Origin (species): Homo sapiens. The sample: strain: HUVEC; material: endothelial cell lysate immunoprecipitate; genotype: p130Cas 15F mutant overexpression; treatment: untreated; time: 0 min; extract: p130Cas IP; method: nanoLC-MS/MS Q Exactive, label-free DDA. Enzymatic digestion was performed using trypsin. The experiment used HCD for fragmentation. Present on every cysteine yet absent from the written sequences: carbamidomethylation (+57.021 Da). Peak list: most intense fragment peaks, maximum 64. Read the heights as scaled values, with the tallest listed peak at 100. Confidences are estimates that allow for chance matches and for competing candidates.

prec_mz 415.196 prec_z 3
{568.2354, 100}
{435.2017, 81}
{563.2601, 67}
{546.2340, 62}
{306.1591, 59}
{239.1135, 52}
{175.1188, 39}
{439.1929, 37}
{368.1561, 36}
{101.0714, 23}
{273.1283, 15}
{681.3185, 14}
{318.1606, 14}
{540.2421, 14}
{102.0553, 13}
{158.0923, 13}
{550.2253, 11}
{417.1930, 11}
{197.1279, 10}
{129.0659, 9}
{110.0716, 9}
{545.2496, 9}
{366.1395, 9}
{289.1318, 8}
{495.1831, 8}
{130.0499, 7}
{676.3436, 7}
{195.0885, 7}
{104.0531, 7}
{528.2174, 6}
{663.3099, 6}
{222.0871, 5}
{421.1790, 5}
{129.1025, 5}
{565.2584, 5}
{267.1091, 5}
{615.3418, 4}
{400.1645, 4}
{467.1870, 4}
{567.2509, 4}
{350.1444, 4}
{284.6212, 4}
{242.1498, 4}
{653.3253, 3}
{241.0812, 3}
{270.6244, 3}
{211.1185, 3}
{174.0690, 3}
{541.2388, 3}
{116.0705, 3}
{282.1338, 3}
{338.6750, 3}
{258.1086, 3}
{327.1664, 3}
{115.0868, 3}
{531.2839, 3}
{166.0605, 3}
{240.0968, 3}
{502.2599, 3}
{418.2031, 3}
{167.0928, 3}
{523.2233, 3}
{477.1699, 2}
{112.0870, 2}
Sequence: THEAQ[Deamidated]IQEMR
How sure: 0.99
Mods: deamidation on Q5 | Chemical formula: C50H82N16O19S | Monoisotopic mass: 1242.5663 Da | Cleavages seen: 8 of 9 | From protein: Myosin-9 (MYH9, P35579) | Position in protein: 1182-1191 | Residues the ladder does not order: T1-H2
Fragment annotation:
- 568.24: b5
- 435.20: y3
- 563.26: y4
- 546.23: y4-17
- 306.16: y2
- 239.11: b2
- 175.12: y1
- 439.19: b4
- 368.16: b3
- 101.07: immonium Q
- 273.13: y4-18^2
- 681.32: b6
- 540.24: a5
- 102.06: immonium E
- 158.09: y1-17
- 550.23: b5-18
- 417.19: y3-18
- 110.07: immonium H
- 545.25: y4-18
- 289.13: y2-17
- 676.34: y5
- 104.05: immonium M
- 663.31: b6-18
- 421.18: b4-18
- 267.11: HE internal
- 467.19: HEAQ[Deamidated] internal
- 350.14: b3-18
- 284.62: b5^2
- 242.15: IQ internal
- 653.33: a6
- 211.12: a2
- 282.13: y4^2
- 338.68: y5^2
- 258.11: QE internal
- 240.10: QE-18 internal
- 112.09: immonium R-17